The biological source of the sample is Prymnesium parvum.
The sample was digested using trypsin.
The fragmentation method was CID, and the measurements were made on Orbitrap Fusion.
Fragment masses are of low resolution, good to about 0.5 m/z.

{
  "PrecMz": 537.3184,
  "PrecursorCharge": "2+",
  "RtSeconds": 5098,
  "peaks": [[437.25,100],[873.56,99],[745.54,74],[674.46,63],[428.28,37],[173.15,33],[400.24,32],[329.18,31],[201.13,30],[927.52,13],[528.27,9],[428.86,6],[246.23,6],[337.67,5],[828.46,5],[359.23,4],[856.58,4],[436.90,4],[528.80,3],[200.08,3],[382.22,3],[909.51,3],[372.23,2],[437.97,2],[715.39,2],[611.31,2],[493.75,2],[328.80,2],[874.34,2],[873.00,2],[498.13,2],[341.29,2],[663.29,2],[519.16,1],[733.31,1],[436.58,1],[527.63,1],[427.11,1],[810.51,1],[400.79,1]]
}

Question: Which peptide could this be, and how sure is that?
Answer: SIQAPFALVK [99%]

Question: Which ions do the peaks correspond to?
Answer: 173.15 is a2 | 201.13 is b2 | 246.23 is y2 | 329.18 is b3 | 337.67 is y6^2 | 359.23 is y3 | 372.23 is a4 | 382.22 is b4-18 | 400.24 is b4 | 437.25 is y8^2 | 528.27 is precursor-18^2 | 674.46 is y6 | 715.39 is b7 | 745.54 is y7 | 810.51 is b8-18 | 828.46 is b8 | 856.58 is y8-17 | 873.56 is y8 | 909.51 is b9-18 | 927.52 is b9

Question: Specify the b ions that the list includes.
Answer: b2, b3, b4, b7, b8 and b9.

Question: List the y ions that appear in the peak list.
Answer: y2, y3, y6, y7 and y8.

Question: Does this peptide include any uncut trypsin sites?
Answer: None were missed.

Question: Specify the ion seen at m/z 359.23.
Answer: Assignment for m/z 359.23: y3, i.e. the last 3 residues (LVK), charge 1+.